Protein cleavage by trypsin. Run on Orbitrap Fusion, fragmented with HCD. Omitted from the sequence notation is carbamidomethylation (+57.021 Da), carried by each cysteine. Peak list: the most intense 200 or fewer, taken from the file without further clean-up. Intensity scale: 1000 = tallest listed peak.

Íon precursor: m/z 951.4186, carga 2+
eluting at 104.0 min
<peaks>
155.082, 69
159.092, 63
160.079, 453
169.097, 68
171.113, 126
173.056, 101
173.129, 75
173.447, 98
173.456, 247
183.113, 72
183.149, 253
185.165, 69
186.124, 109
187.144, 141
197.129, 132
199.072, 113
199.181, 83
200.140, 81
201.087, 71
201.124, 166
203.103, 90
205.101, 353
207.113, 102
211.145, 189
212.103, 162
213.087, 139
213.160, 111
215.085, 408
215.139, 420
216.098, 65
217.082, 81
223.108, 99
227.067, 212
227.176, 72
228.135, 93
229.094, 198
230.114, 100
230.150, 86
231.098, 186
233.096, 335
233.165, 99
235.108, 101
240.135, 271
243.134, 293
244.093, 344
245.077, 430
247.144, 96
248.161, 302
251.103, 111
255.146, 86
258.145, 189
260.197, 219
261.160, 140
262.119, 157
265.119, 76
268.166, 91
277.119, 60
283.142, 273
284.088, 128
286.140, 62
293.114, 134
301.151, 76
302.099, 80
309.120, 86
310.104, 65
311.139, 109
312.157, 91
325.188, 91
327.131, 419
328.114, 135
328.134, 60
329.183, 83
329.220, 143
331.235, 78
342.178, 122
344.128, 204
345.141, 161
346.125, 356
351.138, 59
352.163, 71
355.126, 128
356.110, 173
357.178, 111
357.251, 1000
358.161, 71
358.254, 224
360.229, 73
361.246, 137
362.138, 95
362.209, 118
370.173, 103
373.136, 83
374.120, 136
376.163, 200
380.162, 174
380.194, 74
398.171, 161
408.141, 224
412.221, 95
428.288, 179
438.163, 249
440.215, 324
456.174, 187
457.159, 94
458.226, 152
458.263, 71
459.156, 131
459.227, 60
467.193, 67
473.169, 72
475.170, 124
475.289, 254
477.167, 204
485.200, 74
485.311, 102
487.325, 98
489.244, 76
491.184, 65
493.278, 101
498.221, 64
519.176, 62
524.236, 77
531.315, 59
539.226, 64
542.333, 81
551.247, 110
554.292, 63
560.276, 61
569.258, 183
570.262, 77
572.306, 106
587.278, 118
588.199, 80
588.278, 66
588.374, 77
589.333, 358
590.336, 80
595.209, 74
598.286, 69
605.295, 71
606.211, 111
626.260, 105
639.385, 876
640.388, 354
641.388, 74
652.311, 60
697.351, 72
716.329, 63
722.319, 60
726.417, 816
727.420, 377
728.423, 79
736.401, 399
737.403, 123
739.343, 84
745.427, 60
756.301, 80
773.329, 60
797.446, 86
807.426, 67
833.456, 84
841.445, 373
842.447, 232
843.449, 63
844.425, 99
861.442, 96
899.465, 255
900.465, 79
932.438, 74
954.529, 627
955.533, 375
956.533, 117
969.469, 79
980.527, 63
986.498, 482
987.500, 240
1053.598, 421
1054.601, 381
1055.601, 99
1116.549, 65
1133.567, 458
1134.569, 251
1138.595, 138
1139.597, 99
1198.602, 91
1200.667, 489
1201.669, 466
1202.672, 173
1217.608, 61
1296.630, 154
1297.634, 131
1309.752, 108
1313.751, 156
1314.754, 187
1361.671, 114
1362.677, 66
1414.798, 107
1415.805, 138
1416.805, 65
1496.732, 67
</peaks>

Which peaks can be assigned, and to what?
248.161 is y2, 361.246 is y3, 475.289 is y4, 589.333 is y5, 736.401 is y6, 899.465 is y7, 986.498 is y8, 1133.567 is y9, 1296.630 is y10, 233.096 is b2, 362.138 is b3, 477.167 is b4, 606.211 is b5, 230.150 is y2-H2O, 458.263 is y4-NH3, 572.306 is y5-NH3, 969.469 is y8-NH3, 1116.549 is y9-NH3, 215.085 is b2-H2O, 344.128 is b3-H2O, 459.156 is b4-H2O, 588.199 is b5-H2O, 205.101 is a2, 328.114 is internal-TED-H2O, 329.183 is internal-NIT, 342.178 is internal-NNI, 346.125 is internal-TED, 356.110 is internal-EDE-H2O, 374.120 is internal-EDE, 376.163 is internal-FNN, 380.162 is internal-YFS-H2O, 398.171 is internal-YFS, 408.141 is internal-DEY, 475.170 is internal-TEDE, 489.244 is internal-FNNI, 539.226 is internal-YFNN, 590.336 is y5 13C, 737.403 is y6 13C, 900.465 is y7 13C, 987.500 is y8 13C, 1134.569 is y9 13C, 1297.634 is y10 13C

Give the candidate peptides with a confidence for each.
MTEDEYFSYFNNITK - 99%

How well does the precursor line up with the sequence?
Theoretical m/z 951.4167; mass error +2.0 ppm.